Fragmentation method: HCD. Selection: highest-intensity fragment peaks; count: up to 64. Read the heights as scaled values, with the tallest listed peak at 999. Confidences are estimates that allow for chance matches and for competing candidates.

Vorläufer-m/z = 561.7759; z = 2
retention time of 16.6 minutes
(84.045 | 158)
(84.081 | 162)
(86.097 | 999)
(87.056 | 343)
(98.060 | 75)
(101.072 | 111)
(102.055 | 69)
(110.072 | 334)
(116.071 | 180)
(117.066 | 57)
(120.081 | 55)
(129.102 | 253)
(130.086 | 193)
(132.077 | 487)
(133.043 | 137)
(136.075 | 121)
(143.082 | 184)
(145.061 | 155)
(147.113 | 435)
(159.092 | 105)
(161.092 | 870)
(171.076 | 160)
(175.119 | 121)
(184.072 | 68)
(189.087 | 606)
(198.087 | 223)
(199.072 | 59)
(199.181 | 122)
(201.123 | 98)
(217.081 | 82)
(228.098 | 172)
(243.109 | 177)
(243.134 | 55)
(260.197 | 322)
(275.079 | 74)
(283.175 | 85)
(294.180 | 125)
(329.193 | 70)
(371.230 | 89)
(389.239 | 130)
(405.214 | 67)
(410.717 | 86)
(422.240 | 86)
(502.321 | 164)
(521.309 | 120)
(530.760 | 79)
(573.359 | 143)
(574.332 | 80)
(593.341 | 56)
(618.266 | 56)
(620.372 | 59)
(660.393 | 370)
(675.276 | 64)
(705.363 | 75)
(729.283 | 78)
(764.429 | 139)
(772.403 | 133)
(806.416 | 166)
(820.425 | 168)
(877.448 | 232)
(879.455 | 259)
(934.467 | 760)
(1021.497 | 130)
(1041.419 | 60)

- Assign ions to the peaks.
  - imm. L/I, 86.097
- a2, 161.092
- y9, 934.467
- b2, 189.087
- y1, 147.113
- y6, 660.393
- y2, 260.197
- y1-H2O, 129.102
- y8, 877.448
- y1-NH3, 130.086
- b3-H2O, 228.098
- y7, 820.425
- y4, 502.321
- imm. K-NH3, 84.081
- b2-H2O, 171.076
- imm. E-H2O, 84.045
- internal-SG, 145.061
- y5, 573.359
- imm. C(cam), 133.043
- y3, 389.239
- y10, 1021.497
- y3-H2O, 371.230
- y7++, 410.717
- internal-GGC[Carbamidomethyl], 275.079
- imm. E, 102.055
- internal-SG-CO, 117.066
- internal-LE, 243.134

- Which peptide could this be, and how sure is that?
  TSGGC[Carbamidomethyl]SALELK (prob. 99%)

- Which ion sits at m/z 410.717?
  m/z 410.717 represents y7++, namely the last 7 residues (CSALELK), charge 2+.

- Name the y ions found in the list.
  y1, y2, y3, y4, y5, y6, y7, y8, y9 and y10.

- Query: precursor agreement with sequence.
  The calculated value is m/z 561.7766, and the resulting error is -1.3 ppm.